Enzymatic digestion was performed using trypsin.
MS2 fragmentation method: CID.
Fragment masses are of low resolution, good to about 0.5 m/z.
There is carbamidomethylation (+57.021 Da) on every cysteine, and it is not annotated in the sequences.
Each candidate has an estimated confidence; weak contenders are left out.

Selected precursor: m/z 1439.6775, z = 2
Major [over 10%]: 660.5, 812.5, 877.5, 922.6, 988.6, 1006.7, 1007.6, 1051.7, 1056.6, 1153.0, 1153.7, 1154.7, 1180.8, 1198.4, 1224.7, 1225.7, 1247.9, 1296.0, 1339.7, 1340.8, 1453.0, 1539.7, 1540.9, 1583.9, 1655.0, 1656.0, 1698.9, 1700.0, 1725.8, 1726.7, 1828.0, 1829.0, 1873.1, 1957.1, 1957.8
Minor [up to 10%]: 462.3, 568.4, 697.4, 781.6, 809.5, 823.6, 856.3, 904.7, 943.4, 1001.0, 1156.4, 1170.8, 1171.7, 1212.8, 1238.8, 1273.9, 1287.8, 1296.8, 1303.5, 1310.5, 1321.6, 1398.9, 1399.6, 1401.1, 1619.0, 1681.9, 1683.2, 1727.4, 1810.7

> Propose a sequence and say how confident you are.
GVVEVPEVLEEDMIDAFEGCPTDSIK
Confidence in the match: 0.99
Other candidates: none in contention

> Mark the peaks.
462.3 -> y4; 660.5 -> y6; 781.6 -> a8; 809.5 -> b8; 877.5 -> y8; 904.7 -> b9-H2O; 922.6 -> b9; 988.6 -> y9-H2O; 1006.7 -> y9; 1007.6 -> y9 13C; 1051.7 -> b10; 1153.7 -> y10; 1154.7 -> y10 13C; 1180.8 -> b11; 1198.4 -> y21++; 1224.7 -> y11; 1225.7 -> y11 13C; 1238.8 -> y22-H2O++; 1247.9 -> y22++; 1296.0 -> b12; 1296.8 -> b12 13C; 1303.5 -> y23-H2O++; 1321.6 -> y12-H2O; 1339.7 -> y12; 1340.8 -> y12 13C; 1398.9 -> a13; 1453.0 -> y13; 1539.7 -> b14; 1540.9 -> b14 13C; 1583.9 -> y14; 1655.0 -> b15; 1656.0 -> b15 13C; 1681.9 -> y15-NH3; 1698.9 -> y15; 1700.0 -> y15 13C; 1725.8 -> b16; 1828.0 -> y16; 1829.0 -> y16 13C; 1873.1 -> b17; 1957.1 -> y17

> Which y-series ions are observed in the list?
y4, y6, y8, y9, y10, y11, y12, y13, y14, y15, y16, y17, y21 and y22.